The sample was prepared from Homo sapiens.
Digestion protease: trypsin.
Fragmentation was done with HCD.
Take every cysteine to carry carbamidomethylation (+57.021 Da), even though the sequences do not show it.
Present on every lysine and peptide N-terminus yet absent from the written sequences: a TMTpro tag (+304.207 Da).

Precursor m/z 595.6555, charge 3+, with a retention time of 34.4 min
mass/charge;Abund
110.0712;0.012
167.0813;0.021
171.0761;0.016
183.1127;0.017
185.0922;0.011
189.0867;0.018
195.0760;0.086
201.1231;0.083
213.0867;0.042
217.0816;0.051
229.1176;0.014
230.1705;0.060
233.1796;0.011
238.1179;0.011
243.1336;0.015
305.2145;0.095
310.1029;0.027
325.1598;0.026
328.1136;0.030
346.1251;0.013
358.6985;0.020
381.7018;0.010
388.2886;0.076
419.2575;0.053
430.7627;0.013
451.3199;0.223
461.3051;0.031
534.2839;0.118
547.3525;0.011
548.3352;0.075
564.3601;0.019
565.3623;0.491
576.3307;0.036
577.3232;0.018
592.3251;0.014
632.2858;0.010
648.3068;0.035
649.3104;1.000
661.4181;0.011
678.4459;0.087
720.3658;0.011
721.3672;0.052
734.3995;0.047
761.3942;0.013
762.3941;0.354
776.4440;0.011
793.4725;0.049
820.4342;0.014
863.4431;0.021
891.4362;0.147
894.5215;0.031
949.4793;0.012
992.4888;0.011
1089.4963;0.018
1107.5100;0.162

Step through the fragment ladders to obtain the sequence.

Given a precursor m/z of 595.6555 and a charge of 3+, the neutral mass equals 1783.945 Da.

The y ladder begins at 19.018 (water plus a proton) and is read from the C-terminus:
y1 451.3199: +432.3021 = K(+304.21)
y2 565.3623: +114.0424 = N
y3 678.4459: +113.0836 = L/I
y4 793.4725: +115.0266 = D
y5 894.5215: +101.0490 = T
Remaining mass between the last y ion and MH+: 890.43 = a gap that this step does not resolve

b ladder as read from the N-terminus, with a proton (1.007) as the base:
b1 419.2575: +418.2502 = N with the terminal +304.21
b2 534.2839: +115.0264 = D
b3 649.3104: +115.0265 = D
b4 762.3941: +113.0837 = L/I
b5 891.4362: +129.0421 = E
b6 992.4888: +101.0526 = T
b7 1107.5100: +115.0212 = D
MH+ - H2O - last b ion: 659.43 = a gap that this step does not resolve

The sequence assigned to this spectrum is NDDIETDINK, and its computed mass is 1783.945 Da. The mass differences alone cannot distinguish L from I.

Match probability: 99%
Fragment ions: int. TD-CO at 189.09, int. DI-CO at 201.12, int. TD at 217.08, int. DI at 229.12, int. IE at 243.13, whole tag at 305.21, int. ETD-H2O at 328.11, int. ETD at 346.13, b1 at 419.26, y1 at 451.32, b2 at 534.28, y2-H2O at 547.35, y2-NH3 at 548.34, y2 at 565.36, b3-NH3 at 632.29, b3 at 649.31, y3-NH3 at 661.42, y3 at 678.45, a4 at 734.40, b4 at 762.39, y4-NH3 at 776.44, y4 at 793.47, a5 at 863.44, b5 at 891.44, y5 at 894.52, b6 at 992.49, b7-H2O at 1089.50, b7 at 1107.51